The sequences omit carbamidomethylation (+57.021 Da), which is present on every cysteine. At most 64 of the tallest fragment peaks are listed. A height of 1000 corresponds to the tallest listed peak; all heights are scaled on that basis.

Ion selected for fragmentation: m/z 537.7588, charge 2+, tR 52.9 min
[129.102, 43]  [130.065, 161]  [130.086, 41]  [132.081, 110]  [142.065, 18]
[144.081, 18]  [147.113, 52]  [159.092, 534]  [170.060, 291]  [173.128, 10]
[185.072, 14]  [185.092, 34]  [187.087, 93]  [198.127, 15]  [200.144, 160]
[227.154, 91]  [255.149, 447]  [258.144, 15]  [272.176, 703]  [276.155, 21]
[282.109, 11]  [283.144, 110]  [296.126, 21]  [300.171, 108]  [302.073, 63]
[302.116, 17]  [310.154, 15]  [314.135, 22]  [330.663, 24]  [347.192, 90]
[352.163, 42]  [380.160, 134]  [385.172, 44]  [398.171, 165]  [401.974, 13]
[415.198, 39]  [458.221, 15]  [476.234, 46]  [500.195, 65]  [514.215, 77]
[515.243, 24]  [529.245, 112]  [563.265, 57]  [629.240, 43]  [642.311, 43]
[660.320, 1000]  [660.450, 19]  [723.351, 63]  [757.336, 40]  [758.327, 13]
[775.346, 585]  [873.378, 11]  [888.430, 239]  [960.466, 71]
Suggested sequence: WLDPSEAEK 99%
Formula: C48H71N11O17
Calculated monoisotopic mass: 1073.5029 Da
Error: +0.1 ppm
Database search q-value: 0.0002
Neutral mass: 1073.503 Da
Order taken from the database: none
Labelled peaks: 129.102 y1-18, 130.086 y1-17, 147.113 y1, 159.092 immonium W, 185.092 internal PS, 258.144 y2-18, 272.176 a2, 276.155 y2, 296.126 internal PSE-18, 300.171 b2, 314.135 internal PSE, 330.663 y6^2, 347.192 y3, 385.172 internal PSEA, 415.198 b3, 458.221 y4-18, 476.234 y4, 514.215 internal PSEAE, 529.245 parent-17^2, 563.265 y5, 642.311 y6-18, 660.320 y6, 757.336 y7-18, 775.346 y7, 888.430 y8

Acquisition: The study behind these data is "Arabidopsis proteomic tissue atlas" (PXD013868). Organism of origin: Arabidopsis thaliana. Sample details: strain: Columbia-0; genotype: wild type. Proteins were proteolysed with trypsin. Acquisition: HCD on Q Exactive HF.